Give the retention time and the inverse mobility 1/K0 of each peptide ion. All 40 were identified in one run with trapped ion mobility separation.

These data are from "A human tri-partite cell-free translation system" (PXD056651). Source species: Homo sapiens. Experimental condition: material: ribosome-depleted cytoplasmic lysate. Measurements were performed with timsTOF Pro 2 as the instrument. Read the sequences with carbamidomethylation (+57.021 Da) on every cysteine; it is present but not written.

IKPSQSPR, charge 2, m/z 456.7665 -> 1/K0 0.792, RT 28.6 min
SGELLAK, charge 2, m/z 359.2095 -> 1/K0 0.704, RT 20.6 min
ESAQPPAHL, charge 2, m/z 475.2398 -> 1/K0 0.781, RT 30.2 min
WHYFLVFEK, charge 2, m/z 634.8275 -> 1/K0 0.947, RT 80.4 min
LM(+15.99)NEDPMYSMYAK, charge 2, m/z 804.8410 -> 1/K0 1.047, RT 57.4 min
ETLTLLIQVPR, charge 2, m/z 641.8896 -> 1/K0 0.944, RT 91.8 min
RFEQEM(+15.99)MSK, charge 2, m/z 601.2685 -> 1/K0 0.891, RT 13.2 min
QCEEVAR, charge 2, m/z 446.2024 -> 1/K0 0.809, RT 9.4 min
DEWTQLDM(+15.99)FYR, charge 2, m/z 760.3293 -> 1/K0 1.000, RT 84.9 min
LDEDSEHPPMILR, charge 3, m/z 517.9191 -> 1/K0 0.764, RT 53.7 min
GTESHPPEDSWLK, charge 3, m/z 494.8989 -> 1/K0 0.751, RT 38.2 min
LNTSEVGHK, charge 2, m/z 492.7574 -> 1/K0 0.807, RT 10.6 min
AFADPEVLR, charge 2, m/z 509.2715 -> 1/K0 0.828, RT 54.8 min
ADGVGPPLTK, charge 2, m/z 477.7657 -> 1/K0 0.793, RT 33.7 min
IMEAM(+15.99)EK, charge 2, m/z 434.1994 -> 1/K0 0.769, RT 13.0 min
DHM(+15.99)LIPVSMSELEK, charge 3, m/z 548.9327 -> 1/K0 0.778, RT 75.5 min
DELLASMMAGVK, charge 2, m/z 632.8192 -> 1/K0 0.951, RT 88.2 min
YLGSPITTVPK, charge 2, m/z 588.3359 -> 1/K0 0.934, RT 58.0 min
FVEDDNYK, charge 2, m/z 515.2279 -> 1/K0 0.841, RT 23.5 min
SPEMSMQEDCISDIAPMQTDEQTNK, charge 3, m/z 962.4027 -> 1/K0 1.002, RT 73.0 min
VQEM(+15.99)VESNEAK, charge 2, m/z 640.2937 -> 1/K0 0.932, RT 12.8 min
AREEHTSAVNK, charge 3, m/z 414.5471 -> 1/K0 0.736, RT 6.8 min
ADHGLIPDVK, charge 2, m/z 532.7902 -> 1/K0 0.876, RT 43.8 min
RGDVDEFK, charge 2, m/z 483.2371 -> 1/K0 0.830, RT 15.1 min
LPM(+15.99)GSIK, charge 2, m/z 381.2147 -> 1/K0 0.704, RT 21.2 min
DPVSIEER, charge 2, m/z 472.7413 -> 1/K0 0.815, RT 29.7 min
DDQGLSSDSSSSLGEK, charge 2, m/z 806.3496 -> 1/K0 1.036, RT 28.5 min
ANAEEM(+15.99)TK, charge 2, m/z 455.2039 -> 1/K0 0.755, RT 5.0 min
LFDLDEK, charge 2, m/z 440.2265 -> 1/K0 0.791, RT 54.8 min
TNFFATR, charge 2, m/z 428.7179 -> 1/K0 0.761, RT 41.4 min
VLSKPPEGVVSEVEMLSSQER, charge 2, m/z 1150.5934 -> 1/K0 1.254, RT 79.2 min
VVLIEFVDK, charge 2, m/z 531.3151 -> 1/K0 0.836, RT 80.0 min
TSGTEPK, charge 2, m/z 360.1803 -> 1/K0 0.702, RT 2.7 min
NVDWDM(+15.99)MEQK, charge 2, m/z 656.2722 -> 1/K0 0.926, RT 43.0 min
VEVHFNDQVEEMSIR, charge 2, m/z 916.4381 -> 1/K0 1.112, RT 64.4 min
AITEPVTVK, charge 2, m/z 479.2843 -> 1/K0 0.792, RT 37.4 min
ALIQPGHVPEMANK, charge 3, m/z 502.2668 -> 1/K0 0.732, RT 49.6 min
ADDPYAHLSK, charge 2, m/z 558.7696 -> 1/K0 0.883, RT 23.2 min
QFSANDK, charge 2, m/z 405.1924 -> 1/K0 0.739, RT 10.3 min
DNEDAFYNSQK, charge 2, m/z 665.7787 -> 1/K0 0.929, RT 29.1 min